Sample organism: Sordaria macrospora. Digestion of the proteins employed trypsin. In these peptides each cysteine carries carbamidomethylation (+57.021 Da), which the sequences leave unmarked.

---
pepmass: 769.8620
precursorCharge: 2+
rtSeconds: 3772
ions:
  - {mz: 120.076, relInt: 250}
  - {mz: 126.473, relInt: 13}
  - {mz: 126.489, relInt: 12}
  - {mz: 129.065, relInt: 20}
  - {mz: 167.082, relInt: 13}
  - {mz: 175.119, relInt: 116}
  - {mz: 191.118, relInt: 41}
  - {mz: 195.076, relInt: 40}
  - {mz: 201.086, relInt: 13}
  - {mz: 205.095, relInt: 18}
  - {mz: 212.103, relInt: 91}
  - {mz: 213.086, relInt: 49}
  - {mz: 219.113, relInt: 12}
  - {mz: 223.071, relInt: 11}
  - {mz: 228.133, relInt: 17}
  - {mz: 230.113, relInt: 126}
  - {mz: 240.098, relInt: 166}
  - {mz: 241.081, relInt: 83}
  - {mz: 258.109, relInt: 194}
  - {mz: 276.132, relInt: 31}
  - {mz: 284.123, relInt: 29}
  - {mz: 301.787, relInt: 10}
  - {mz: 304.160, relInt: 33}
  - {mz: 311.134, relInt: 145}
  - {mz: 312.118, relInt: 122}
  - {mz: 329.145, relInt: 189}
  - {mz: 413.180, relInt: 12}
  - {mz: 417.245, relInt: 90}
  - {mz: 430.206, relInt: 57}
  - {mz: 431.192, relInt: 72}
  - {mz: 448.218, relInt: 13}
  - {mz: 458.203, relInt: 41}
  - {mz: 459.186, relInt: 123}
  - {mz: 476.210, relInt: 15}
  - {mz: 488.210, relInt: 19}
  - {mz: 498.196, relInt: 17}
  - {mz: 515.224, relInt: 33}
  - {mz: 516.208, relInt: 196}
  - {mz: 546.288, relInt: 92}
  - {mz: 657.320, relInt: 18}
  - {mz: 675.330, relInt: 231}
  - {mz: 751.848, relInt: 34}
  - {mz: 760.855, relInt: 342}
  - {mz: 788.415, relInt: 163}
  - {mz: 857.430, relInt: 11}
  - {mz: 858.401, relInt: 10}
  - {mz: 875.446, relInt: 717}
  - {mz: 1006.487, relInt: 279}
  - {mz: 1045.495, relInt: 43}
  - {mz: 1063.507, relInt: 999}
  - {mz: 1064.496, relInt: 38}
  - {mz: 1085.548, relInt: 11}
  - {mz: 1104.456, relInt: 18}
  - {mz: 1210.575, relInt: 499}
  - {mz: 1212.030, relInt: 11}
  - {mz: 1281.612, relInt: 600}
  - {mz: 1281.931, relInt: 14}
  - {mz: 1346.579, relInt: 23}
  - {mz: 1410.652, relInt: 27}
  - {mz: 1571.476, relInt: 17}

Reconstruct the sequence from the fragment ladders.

Given a precursor m/z of 769.8620 and a charge of 2+, the neutral mass equals 1537.709 Da.

For the y series, read from the C-terminus and start from water plus a proton (19.018):
y1 175.119: +156.101 = R
y2 304.160: +129.041 = E
y3 417.245: +113.085 = L/I
y4 546.288: +129.043 = E
y5 675.330: +129.042 = E
y6 788.415: +113.085 = L/I
y7 875.446: +87.031 = S
y8 1006.487: +131.041 = M
y9 1063.507: +57.020 = G
y10 1210.575: +147.068 = F
y11 1281.612: +71.037 = A
y12 1410.652: +129.040 = E
Last y ion to whole peptide (MH+): 128.06 = Q

b ladder as read from the N-terminus, with a proton (1.007) as the base:
b2 258.109: +257.102 = possibly A + W, or C(+57.02) + P, or E + Q
b3 329.145: +71.036 = A
b4 476.210: +147.065 = F

QEAFGMSIEELER, calculated mass 1537.708 Da, is the peptide that was matched. The steps do not tell L from I, so the letters chosen there are not shown by the ladders.

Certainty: secure
Annotated peaks:
m/z 175.119: y1
m/z 191.118: AF-CO internal
m/z 201.086: EA internal
m/z 205.095: FG internal
m/z 219.113: AF internal
m/z 230.113: a2
m/z 240.098: b2-H2O
m/z 241.081: b2-NH3
m/z 258.109: b2
m/z 276.132: AFG internal
m/z 304.160: y2
m/z 311.134: b3-H2O
m/z 312.118: b3-NH3
m/z 329.145: b3
m/z 417.245: y3
m/z 448.218: a4
m/z 458.203: b4-H2O
m/z 459.186: b4-NH3
m/z 476.210: b4
m/z 515.224: b5-H2O
m/z 516.208: b5-NH3
m/z 546.288: y4
m/z 657.320: y5-H2O
m/z 675.330: y5
m/z 760.855: precursor-H2O²⁺
m/z 788.415: y6
m/z 857.430: y7-H2O
m/z 875.446: y7
m/z 1006.487: y8
m/z 1045.495: y9-H2O
m/z 1063.507: y9
m/z 1104.456: b10-H2O
m/z 1210.575: y10
m/z 1281.612: y11
m/z 1410.652: y12